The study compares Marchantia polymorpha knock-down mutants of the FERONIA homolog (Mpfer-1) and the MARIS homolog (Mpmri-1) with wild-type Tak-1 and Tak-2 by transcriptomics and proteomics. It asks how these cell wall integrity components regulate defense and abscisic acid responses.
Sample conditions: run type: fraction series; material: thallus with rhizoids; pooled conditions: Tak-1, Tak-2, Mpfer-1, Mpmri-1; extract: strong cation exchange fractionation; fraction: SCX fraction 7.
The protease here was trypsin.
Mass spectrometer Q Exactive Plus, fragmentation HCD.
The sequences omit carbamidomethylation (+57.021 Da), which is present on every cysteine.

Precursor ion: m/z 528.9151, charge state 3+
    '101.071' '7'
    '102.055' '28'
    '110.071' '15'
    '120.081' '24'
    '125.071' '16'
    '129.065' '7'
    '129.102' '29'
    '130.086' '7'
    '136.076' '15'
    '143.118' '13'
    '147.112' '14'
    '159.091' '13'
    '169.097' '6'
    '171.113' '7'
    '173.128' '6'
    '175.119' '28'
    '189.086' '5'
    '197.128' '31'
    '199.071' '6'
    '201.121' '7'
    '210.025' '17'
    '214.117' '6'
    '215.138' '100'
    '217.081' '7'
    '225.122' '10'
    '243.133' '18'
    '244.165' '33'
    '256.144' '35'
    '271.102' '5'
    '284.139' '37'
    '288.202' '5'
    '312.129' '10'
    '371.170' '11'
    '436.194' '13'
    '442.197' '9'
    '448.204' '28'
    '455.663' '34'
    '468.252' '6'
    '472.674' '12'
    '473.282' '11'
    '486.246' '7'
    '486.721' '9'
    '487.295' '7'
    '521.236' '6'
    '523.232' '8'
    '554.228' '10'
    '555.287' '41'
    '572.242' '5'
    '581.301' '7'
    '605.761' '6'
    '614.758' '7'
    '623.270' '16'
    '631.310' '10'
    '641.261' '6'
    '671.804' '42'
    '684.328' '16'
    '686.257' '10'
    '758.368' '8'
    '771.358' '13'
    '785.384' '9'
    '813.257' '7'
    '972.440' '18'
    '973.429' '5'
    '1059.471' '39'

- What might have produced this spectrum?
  {"ELPWSGGSSESSHPK": "very high"}

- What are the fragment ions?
  - a(1), 102.06
- imm. H, 110.07
- y(1)-H2O, 129.10
- y(1)-NH3, 130.09
- y(1), 147.11
- imm. W, 159.09
- int(SE-CO), 189.09
- int(SE-H2O), 199.07
- a(2), 215.14
- int(SE), 217.08
- b(2)-H2O, 225.12
- b(2), 243.13
- y(2), 244.17
- int(PW-CO), 256.14
- int(PW), 284.14
- int(SSH), 312.13
- int(PWS), 371.17
- y(13)(3+), 448.20
- y(4), 468.25
- y(10)(2+), 486.72
- y(11)-H2O(2+), 521.24
- precursor-NH3(3+), 523.23
- y(5), 555.29
- int(PWSGGS), 572.24
- y(12)-NH3(2+), 614.76
- y(12)(2+), 623.27
- y(13)(2+), 671.80
- y(6), 684.33
- y(7), 771.36
- y(10), 972.44
- y(11), 1059.47